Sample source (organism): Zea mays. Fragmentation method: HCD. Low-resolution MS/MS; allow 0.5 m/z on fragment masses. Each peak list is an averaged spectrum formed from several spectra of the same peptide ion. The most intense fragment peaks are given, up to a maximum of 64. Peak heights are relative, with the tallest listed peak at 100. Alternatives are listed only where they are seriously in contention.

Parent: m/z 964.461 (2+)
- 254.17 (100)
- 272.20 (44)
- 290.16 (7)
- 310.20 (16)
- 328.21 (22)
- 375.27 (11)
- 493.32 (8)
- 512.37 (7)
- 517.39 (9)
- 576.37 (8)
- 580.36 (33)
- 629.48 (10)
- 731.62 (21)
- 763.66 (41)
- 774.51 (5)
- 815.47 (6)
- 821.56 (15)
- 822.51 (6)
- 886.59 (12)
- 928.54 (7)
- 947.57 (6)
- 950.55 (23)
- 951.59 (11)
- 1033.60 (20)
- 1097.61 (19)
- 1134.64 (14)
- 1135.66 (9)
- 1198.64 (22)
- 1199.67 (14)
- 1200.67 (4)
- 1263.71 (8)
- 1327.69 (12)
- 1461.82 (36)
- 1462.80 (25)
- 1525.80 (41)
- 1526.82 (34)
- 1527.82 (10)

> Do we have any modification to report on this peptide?
Yes, the peptide is modified: oxidation on M14.

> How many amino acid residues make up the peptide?
Number of residues: 18.

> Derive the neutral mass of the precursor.
1926.907 Da, i.e. (m/z − 1.00728) × 2.

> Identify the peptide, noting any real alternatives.
LTGMPTETFEQISM[Oxidation]AAGK
Conf.: 0.99

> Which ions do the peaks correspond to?
254.17 → b3-H2O
272.20 → b3
328.21 → y4-H2O
375.27 → a4
493.32 → y5
580.36 → y6
763.66 → y14++
821.56 → y8
822.51 → y8 isotope
950.55 → y9
951.59 → y9 isotope
1097.61 → y10
1198.64 → y11
1199.67 → y11 isotope
1327.69 → y12
1525.80 → y14
1526.82 → y14 isotope

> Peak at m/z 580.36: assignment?
What appears at m/z 580.36 is y6, namely the last 6 residues (SMAAGK), charge 1+.

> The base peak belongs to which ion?
m/z 254.17 is labelled b3-H2O, which refers to the first 3 residues (LTG), charge 1+ after loss of water.